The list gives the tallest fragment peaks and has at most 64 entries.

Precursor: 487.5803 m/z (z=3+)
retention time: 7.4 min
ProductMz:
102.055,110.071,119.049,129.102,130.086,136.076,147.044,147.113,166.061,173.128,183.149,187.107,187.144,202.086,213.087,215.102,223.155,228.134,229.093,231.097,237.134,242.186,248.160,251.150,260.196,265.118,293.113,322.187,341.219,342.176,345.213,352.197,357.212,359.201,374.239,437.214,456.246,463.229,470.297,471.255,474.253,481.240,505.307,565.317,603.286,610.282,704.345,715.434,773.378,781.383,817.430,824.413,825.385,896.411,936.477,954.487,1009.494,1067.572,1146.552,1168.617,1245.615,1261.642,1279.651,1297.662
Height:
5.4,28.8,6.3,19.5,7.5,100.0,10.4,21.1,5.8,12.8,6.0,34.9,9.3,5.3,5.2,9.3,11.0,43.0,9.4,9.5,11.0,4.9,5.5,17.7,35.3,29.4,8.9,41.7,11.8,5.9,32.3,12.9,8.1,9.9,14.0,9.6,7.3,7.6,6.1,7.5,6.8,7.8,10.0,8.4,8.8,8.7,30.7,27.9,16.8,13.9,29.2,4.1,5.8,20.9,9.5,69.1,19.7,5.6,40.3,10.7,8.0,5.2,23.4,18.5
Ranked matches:
* YETIHLTEEPTK (0.99)
Modifications: none
Theoretical neutral mass: 1459.7195 Da
Mass error: -0.3 ppm
Explained intensity: 50%
Bonds covered: 10 of 11
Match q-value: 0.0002
Annotation: immonium Y = 136.076, y8 = 954.487, y3 = 345.213, y6 = 704.345, a2 = 265.118, y7 = 817.430, immonium H = 110.071, y11-H2O = 1279.651, y1 = 147.113, y1-H2O = 129.102, y11 = 1297.662, internal IH = 251.150, internal TIH = 352.197, internal IH-CO = 223.155, y10 = 1168.617, y8-H2O = 936.477, internal ET = 231.097, b2 = 293.113, internal ETIH = 481.240, y1-NH3 = 130.086, y4-H2O = 456.246, y4 = 474.253, y9 = 1067.572, y2 = 248.160, immonium E = 102.055, internal ET-H2O = 213.087

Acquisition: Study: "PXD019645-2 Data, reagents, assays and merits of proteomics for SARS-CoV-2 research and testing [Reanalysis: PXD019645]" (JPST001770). The digest was prepared with trypsin. Spectrometer: Orbitrap Fusion Lumos.